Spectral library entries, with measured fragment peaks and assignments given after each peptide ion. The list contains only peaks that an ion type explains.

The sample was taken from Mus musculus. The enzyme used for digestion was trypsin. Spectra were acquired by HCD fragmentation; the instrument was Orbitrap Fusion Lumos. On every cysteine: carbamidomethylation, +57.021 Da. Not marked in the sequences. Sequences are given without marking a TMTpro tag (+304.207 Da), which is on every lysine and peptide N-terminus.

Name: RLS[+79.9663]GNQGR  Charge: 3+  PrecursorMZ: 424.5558
112.087|11 imm(R-NH3)
158.092|17 y1-NH3
175.119|26 y1
215.114|6 y2-NH3
231.161|32 b1^2
232.140|11 y2
305.215|7 tag ion
322.214|14 b3-H3PO4^2
343.173|6 y3-NH3
360.199|13 y3
391.897|100 precursor-H3PO4^3
407.746|14 b5-H3PO4^2
456.735|4 b5^2
457.216|7 y4-NH3
471.776|5 b6-H3PO4^2
474.242|10 y4
531.263|23 y5
557.372|4 b2-NH3
600.285|30 y6-H3PO4
713.368|32 y7-H3PO4
ID confidence: 99%